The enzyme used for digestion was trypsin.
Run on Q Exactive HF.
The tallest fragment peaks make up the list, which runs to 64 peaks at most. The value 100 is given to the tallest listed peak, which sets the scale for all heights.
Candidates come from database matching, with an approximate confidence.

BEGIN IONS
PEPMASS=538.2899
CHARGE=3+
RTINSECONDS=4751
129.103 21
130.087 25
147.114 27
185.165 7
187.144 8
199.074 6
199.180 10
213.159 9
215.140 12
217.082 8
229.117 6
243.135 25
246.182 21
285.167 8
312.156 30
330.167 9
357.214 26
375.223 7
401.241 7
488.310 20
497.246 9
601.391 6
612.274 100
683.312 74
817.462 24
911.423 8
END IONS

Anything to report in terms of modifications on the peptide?
Modifications to report: none.

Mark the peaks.
147.11: y(1), 246.18: y(2), 375.22: y(3), 488.31: y(4), 601.39: y(5), 817.46: y(7), 285.17: b(3), 497.25: b(5), 612.27: b(6), 683.31: b(7), 911.42: b(9), 129.10: y(1)-H2O, 130.09: y(1)-NH3, 357.21: y(3)-H2O, 187.14: int(TL-CO), 215.14: int(TL), 217.08: int(DT), 229.12: int(ID), 243.14: int(IE), 312.16: int(IDT-H2O), 330.17: int(IDT)

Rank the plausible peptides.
{"AGRPDDAIDTLIEVK": "confident"}

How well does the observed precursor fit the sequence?
Using the theoretical m/z of 538.2895, one obtains an error of +0.7 ppm.

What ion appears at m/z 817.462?
m/z 817.462 is labelled y(7), which refers to the last 7 residues (DTLIEVK), charge 1+.

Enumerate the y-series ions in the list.
y1, y2, y3, y4, y5 and y7.